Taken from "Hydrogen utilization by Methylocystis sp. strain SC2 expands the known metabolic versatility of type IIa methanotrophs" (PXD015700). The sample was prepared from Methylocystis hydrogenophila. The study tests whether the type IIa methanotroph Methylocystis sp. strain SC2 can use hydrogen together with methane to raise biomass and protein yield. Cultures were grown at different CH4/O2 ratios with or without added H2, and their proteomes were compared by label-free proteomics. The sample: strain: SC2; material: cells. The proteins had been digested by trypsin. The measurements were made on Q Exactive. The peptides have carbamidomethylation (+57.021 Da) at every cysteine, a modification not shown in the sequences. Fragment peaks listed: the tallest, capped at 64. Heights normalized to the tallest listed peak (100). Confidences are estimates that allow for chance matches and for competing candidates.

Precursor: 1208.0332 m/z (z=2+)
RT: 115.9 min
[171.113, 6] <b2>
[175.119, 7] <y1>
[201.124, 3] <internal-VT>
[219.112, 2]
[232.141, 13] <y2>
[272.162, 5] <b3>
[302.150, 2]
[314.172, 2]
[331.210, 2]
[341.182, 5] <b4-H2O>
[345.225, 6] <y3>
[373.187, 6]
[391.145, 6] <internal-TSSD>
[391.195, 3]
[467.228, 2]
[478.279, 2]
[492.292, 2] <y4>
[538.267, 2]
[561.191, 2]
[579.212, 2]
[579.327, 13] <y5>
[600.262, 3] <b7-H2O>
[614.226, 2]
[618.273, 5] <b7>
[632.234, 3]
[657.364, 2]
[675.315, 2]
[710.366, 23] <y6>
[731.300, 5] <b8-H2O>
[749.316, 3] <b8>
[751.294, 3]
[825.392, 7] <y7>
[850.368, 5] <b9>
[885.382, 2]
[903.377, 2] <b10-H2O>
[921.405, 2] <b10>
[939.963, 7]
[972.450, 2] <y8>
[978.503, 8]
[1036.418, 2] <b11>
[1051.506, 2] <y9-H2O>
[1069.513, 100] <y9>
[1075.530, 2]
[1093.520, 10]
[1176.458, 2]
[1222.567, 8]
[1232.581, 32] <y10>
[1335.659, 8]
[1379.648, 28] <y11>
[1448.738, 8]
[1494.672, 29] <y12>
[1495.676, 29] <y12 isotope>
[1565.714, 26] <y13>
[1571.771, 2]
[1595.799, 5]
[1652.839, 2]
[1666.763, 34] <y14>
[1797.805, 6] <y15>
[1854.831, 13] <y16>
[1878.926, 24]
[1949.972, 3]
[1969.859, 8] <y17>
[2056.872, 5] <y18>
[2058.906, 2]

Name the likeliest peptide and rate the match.
- AVTSSDGMTADFYPFDMSFLGR 0.99

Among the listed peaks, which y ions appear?
y1, y2, y3, y4, y5, y6, y7, y8, y9, y10, y11, y12, y13, y14, y15, y16, y17 and y18.

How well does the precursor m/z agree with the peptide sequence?
Calculated m/z 1208.0352 implies an error of -1.7 ppm.

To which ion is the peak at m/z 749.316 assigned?
The peak at m/z 749.316 is b8: the first 8 residues (AVTSSDGM), charge 1+.

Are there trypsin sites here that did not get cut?
Zero missed sites.